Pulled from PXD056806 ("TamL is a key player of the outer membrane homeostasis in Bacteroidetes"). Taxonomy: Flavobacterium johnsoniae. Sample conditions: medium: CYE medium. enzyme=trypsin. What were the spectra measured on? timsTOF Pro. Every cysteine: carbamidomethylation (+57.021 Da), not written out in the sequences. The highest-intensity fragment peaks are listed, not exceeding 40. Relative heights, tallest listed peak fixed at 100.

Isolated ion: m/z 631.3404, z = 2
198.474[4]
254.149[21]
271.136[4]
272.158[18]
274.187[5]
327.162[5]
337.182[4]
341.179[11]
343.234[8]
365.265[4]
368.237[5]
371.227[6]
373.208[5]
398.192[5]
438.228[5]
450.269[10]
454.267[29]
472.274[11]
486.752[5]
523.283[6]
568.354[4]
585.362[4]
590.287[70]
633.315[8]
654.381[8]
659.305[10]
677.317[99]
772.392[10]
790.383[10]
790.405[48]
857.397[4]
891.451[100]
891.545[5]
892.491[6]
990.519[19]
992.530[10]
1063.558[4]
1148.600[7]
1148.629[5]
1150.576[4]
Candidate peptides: {"ISAVTLSGSGDVR": "confident, 99%"}
Calculated monoisotopic mass: 1260.6674 Da
Precursor mass error: -0.9 ppm
Bond coverage: 7 of 12
Protein: Putative auto-transporter adhesin, head GIN domain (SAMN05444388_115106, A0A1M5V383)
Location: 110-122
Interpreted peaks:
254.149  b3-H2O
272.158  b3
274.187  y2
343.234  a4
371.227  b4
454.267  b5-H2O
472.274  b5
486.752  y10-H2O^2
585.362  b6
590.287  y6
654.381  b7-H2O
659.305  y7-H2O
677.317  y7
772.392  y8-H2O
790.405  y8
891.451  y9
990.519  y10
1148.600  y12